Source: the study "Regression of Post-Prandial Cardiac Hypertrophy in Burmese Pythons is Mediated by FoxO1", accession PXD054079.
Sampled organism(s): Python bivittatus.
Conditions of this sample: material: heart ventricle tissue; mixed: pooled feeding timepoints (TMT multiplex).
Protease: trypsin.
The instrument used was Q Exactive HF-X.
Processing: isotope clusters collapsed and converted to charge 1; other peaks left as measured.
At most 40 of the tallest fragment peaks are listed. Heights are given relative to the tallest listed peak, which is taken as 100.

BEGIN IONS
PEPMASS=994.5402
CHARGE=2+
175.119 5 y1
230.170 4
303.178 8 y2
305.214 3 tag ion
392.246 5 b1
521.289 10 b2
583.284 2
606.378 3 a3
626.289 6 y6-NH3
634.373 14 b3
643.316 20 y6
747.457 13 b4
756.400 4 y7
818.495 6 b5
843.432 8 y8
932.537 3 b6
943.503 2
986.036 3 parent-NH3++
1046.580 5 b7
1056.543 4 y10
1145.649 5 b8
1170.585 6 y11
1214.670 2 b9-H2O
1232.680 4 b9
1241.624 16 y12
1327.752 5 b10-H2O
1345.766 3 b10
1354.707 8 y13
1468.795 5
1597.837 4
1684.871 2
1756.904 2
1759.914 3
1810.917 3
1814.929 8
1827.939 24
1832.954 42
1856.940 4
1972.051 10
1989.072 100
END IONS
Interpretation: [+304.2071]-SELIANNVSLPGGEQR (confidence 0.99)
PTMs: a TMTpro tag on the N-terminus
Elemental formula: C78[13C]7H143N23[15N]2O29
Calculated mass: 1987.0659 Da
Bonds covered: 12 of 15
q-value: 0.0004
Protein match: Thymopoietin isoform X1 (TMPO, A0A9F2KTE2)
Residues: 18-33
Protein's organism: Python bivittatus
Order taken from the database: P11-E14